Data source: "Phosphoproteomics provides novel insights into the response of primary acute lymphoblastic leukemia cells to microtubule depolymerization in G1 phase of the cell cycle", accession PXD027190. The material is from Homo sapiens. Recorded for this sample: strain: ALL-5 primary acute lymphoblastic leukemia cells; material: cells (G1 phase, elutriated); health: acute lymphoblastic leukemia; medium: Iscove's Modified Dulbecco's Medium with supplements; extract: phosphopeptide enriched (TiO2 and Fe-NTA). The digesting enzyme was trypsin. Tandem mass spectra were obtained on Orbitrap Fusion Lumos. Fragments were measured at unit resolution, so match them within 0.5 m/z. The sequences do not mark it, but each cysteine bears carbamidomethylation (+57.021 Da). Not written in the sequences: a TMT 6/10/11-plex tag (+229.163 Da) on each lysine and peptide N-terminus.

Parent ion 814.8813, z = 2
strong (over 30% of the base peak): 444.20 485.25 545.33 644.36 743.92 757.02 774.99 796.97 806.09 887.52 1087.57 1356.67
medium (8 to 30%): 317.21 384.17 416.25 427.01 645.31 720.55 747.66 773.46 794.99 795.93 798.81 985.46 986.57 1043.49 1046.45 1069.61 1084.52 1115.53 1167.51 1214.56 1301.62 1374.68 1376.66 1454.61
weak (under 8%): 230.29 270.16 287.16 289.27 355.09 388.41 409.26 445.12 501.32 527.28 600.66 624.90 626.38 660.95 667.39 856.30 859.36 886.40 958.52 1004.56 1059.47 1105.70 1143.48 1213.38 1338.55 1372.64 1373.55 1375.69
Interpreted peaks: a1 at 289.27 | b1 at 317.21 | a2 at 388.41 | b2 at 416.25 | y4 at 444.20 | y4 iso1 at 445.12 | b3-H3PO4 at 485.25 | y5-H2O at 527.28 | y5 at 545.33 | y6-H2O at 626.38 | y6 at 644.36 | y7 at 773.46 | precursor-H2O++ at 806.09 | b5 at 856.30 | y8 at 886.40 | b6-H3PO4 at 887.52 | b6 at 985.46 | b7-H3PO4 at 986.57 | y9 at 1046.45 | b7 at 1084.52 | b8-H3PO4 at 1087.57 | y10-H3PO4 at 1115.53 | b8-H2O at 1167.51 | y10 at 1213.38 | y11-H3PO4 at 1214.56 | b11-H3PO4 at 1356.67 | b11 at 1454.61
Candidates:
* SVS[Phospho]CIEVTPGDR [secure]
PTMs: phosphorylation on S3
Theoretical neutral mass: 1627.7480 Da
Share of listed intensity explained: 53%
Bond coverage: 9 of 11